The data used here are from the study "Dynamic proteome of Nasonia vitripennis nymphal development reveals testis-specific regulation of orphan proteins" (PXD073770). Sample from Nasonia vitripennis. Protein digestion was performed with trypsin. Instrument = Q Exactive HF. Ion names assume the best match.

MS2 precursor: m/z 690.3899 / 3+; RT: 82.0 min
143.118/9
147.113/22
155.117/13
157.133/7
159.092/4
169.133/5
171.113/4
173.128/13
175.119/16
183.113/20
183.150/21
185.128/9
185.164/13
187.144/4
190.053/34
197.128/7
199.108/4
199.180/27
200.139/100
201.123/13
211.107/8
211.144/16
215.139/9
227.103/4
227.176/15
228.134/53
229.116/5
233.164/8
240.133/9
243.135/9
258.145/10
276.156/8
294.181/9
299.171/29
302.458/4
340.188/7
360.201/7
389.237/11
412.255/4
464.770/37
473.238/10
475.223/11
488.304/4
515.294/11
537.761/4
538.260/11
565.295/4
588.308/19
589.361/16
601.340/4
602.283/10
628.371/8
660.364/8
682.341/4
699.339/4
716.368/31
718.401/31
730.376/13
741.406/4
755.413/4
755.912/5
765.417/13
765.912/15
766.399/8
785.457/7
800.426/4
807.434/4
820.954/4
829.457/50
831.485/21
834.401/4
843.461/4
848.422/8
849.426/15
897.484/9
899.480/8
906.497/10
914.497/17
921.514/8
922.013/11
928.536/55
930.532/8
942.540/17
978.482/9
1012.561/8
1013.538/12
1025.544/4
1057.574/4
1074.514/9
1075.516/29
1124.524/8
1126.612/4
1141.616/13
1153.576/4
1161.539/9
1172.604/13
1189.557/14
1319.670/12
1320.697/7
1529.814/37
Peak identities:
y1 +K	147.113
y2 +E	276.156
y3 +L	389.237
y4 +V	488.304
y5 +T	589.361
y6 +E	718.401
y7 +L	831.485
y8 +P	928.536
y8^2	464.770
y9 +E	1057.574
y10 +D	1172.604
y11 +F	1319.670
y13 +PL	1529.814
y13^2	765.417
y14^2 +K	829.457
y16^2 +AI	921.514
b2 +NL	228.134
b3 +A	299.171
b4 +I	412.255
b10	1141.616
y2-H2O	258.145
y14-NH3^2	820.954
b2-NH3	211.107
a2	200.139
internal LA-CO	157.133
internal TV-CO	173.128
internal TV-H2O	183.113
internal PL-CO	183.150
internal LA	185.128
internal EP-CO	199.108
internal TV	201.123
internal PL	211.144
internal LE-CO	215.139
internal EP	227.103
internal LE	243.135
internal EPL	340.188
internal PLFD	473.238
internal PLFDE	602.283
internal PLFDEP	699.339
y13^2+i	765.912
y16^2+i	922.013
Proposed peptides:
1. NLAIKPLFDEPLETVLEK - 0.99
Formula: C96H157N21O29 | Monoisotopic mass: 2068.1456 Da | Matched intensity: 57% | Bond coverage: 15 of 17 | Stretches of unproven order: N1-L2, P6-L7